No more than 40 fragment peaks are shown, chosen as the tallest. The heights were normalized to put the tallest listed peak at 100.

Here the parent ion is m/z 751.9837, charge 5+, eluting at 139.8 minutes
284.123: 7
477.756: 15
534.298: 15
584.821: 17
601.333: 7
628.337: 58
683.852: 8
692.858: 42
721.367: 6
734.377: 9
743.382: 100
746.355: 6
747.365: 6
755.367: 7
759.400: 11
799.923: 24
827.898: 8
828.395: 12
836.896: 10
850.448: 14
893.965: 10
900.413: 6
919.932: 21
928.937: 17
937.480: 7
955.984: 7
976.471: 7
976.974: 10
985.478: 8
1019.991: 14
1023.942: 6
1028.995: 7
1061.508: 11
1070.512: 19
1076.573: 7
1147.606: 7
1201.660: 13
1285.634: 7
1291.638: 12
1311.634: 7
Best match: LSLTEDHTQFLHSYPSLSTLTESTISPRPNIDR
How sure: 90%
Modified residues: none; Calculated mass: 3754.8802 Da; Mass error: +0.5 ppm
Peaks accounted for:
477.76: y8++
534.30: y9++
584.82: y10++
628.34: y11++
683.85: y12-H2O++
692.86: y12++
734.38: y13-H2O++
743.38: y13++
746.36: b13-H2O++
755.37: b13++
799.92: y14++
827.90: b14-H2O++
828.40: b14-H2O++ iso1
836.90: b14++
850.45: y15++
893.97: y16++
919.93: b16-H2O++
928.94: b16++
937.48: y8-NH3
976.47: b17-H2O++
976.97: b17-NH3++
985.48: b17++
1019.99: b18-H2O++
1029.00: b18++
1070.51: b19-H2O++
1285.63: b11

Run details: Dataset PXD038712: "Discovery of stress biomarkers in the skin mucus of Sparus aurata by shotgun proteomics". Material from Sparus aurata was analysed. Experimental condition: material: skin mucus; treatment: hypoxia. The enzyme used for digestion was trypsin. Measured on Q Exactive.